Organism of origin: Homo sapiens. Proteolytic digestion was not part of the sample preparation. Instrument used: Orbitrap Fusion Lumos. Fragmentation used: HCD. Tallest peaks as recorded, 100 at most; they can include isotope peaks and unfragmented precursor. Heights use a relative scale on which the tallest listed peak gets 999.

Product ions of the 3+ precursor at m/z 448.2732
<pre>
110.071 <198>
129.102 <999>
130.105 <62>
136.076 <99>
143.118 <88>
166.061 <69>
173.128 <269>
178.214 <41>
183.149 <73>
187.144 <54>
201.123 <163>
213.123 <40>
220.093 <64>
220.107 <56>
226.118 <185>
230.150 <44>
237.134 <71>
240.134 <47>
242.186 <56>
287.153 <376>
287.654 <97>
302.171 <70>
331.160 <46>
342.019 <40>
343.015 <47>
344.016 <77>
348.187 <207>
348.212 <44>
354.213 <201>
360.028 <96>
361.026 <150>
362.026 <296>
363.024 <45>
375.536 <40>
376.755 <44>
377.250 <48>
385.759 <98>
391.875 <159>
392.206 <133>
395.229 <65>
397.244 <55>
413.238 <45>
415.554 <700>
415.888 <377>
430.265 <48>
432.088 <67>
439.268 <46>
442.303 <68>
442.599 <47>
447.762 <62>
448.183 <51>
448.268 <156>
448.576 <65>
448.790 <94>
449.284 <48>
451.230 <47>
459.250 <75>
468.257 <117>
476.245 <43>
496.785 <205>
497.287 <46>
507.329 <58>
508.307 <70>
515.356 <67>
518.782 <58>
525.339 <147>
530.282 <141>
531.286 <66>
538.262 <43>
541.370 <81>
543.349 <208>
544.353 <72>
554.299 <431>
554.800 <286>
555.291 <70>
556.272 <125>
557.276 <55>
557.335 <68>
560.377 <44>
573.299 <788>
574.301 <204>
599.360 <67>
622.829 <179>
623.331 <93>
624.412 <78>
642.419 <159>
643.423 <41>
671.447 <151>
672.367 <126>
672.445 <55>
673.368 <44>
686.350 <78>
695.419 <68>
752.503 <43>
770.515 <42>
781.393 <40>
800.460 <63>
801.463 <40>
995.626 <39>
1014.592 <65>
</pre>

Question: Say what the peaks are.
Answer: 220.093 y2 +NS; 348.187 y3 +K; 476.245 y4 +Q; 573.299 y5 +P; 287.153 y5^2+; 672.367 y6 +V; 800.460 y7 +K; 1014.592 y9 +TI; 557.335 y10^2+ +V; 230.150 b2 +KT; 430.265 b4 +VT; 543.349 b5 +I; 671.447 b6 +K; 770.515 b7 +V; 385.759 b7^2+; 995.626 b9 +PQ; 331.160 y3-NH3; 555.291 y5-H2O; 556.272 y5-NH3; 213.123 b2-NH3; 413.238 b4-NH3; 525.339 b5-H2O; 752.503 b7-H2O; 376.755 b7-H2O^2+; 377.250 b7-NH3^2+; 515.356 a5; 442.599 precursor-NH3^3+; 302.171 internal TVT; 354.213 internal PQK; 442.303 internal VTIK; 468.257 internal PQKN; 287.654 y5^2+ 13C; 544.353 b5 13C; 557.276 y5-NH3 13C; 574.301 y5 13C; 672.445 b6 13C; 673.368 y6 13C; 801.463 y7 13C

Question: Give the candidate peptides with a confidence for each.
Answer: KTVTIKVPQKNS - high, 99%

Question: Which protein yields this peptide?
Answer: Aldehyde dehydrogenase X, mitochondrial (ALDH1B1, P30837), residues 506 to 517.

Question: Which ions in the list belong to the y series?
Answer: y2, y3, y4, y5, y6, y7, y9 and y10.